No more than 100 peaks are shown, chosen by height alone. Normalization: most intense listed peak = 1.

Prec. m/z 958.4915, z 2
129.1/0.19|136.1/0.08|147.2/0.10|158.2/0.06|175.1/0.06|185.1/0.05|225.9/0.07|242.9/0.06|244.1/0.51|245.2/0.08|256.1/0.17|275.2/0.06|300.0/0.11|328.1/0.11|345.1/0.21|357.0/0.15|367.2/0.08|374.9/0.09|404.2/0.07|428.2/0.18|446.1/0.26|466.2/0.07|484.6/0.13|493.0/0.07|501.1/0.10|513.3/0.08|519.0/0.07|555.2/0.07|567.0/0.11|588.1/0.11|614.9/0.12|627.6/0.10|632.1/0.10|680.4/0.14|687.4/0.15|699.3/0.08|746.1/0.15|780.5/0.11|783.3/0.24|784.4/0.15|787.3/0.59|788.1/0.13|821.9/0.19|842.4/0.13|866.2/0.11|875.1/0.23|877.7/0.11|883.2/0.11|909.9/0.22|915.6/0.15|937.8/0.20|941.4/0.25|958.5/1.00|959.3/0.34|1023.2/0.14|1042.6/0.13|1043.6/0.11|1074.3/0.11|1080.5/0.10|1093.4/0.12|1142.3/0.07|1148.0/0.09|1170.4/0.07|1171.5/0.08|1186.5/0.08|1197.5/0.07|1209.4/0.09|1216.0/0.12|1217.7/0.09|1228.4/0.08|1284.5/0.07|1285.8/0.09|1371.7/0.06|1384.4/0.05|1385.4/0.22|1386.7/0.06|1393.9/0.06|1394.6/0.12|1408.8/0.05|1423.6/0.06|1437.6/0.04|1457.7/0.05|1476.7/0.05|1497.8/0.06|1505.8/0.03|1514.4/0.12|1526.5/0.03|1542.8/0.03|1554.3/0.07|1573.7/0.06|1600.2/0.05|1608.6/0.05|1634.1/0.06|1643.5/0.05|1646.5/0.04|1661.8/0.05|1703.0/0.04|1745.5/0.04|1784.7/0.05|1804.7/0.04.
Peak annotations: 244.1 = y2; 357.0 = y3; 428.2 = y4; 783.3 = y7; 941.4 = y9; 1042.6 = y10; 1170.4 = y11; 1284.5 = y12; 1385.4 = y13; 256.1 = b3; 632.1 = b6; 129.1 = y1-H2O; 821.9 = y15-H2O++; 1542.8 = b15-NH3; 784.4 = y7 isotope; 1043.6 = y10 isotope
Peptide candidates:
* AALFQTNQTSAPEEALPK	very strong, 99%
Modified residues: none | Molecular formula: C84H134N22O29 | Mass error: -0.1 ppm | Share of listed intensity explained: 23% | Bond coverage: 10 of 17 | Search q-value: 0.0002 | Order not shown by the fragments: A1-L3, F4-Q5, S10-A11, P12-E14, P17-K18

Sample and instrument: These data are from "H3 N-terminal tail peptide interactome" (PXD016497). Derived from Xenopus laevis. Experimental condition: material: egg extract; extract: biotinylated H3.3 N-terminal tail peptide pull-down, streptavidin beads. Proteins were subjected to digestion with trypsin. How were the spectra acquired? On Orbitrap Fusion, using HCD. Fragment m/z values are accurate only to about 0.5.